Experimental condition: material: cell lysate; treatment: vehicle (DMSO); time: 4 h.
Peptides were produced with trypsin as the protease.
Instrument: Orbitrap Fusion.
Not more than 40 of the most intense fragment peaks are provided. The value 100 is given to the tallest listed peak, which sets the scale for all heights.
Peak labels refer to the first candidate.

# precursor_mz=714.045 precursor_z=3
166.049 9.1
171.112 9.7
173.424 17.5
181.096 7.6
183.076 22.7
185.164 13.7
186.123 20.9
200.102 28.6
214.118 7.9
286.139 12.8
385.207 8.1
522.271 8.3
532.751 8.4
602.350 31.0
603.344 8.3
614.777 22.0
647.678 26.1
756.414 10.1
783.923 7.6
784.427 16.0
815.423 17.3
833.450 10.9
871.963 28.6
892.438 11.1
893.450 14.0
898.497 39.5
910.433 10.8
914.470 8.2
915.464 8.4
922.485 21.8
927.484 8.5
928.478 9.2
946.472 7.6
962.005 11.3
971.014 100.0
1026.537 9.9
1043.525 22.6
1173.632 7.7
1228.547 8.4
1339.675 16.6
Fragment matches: 183.08: b2-NH3, 186.12: y2-H2O, 200.10: b2, 602.35: y6, 647.68: y18 3+, 815.42: y15 2+, 871.96: y16 2+, 898.50: y9, 922.49: y17 2+, 962.01: y18-H2O 2+, 971.01: y18 2+, 1026.54: y19-NH3 2+, 1173.63: y11, 1339.68: b12
Top hit: AQPTLAFTHFQPAQPTTVGK (high)
Cleavages seen: 8 of 19 | Source protein: Adenylosuccinate lyase (purB, C0D112) | Residues: 145-164 | Taxon: [Clostridium] asparagiforme | Measured neutral mass: 2139.113 Da